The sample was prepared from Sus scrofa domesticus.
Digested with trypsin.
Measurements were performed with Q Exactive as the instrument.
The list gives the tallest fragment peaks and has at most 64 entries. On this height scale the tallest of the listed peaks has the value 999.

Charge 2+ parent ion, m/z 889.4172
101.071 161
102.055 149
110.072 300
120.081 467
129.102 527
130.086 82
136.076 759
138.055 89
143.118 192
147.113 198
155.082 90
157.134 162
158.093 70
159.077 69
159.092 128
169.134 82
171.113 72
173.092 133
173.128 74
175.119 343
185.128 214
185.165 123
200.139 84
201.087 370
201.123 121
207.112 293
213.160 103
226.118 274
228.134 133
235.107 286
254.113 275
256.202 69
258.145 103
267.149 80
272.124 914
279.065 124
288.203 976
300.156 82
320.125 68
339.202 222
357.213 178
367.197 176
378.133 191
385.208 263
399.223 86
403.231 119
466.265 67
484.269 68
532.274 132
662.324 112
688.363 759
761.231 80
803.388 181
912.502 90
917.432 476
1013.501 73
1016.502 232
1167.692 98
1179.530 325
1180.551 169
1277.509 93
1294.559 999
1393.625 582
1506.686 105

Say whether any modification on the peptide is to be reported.
The answer is yes: dioxidation on M7.

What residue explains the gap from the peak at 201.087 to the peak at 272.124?
For a gap of 71.037, the match is alanine (A), with residue mass 71.037.

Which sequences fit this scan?
EAALVDM(diox)VNDGVEDLR
Match confidence: fairly confident, 90%

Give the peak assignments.
a1 102.055
internal-AL-CO 157.134
y1-NH3 158.093
a2 173.092
y1 175.119
internal-AL 185.128
internal-LV-CO 185.165
b2 201.087
internal-LV 213.160
b3-H2O 254.113
b3 272.124
internal-DM(diox) 279.065
y2 288.203
a4 357.213
b4-H2O 367.197
internal-VDM(diox) 378.133
b4 385.208
internal-ALVD 399.223
y3 403.231
b5-H2O 466.265
y4 532.274
y6 688.363
y7 803.388
y8 917.432
y9 1016.502
y10 1179.530
y11 1294.559
y12 1393.625

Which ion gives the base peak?
The peak at m/z 1294.559 is assigned to y11, which represents the last 11 residues (DMVNDGVEDLR), charge 1+.

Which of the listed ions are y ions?
y1, y2, y3, y4, y6, y7, y8, y9, y10, y11 and y12.

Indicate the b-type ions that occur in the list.
b2, b3 and b4.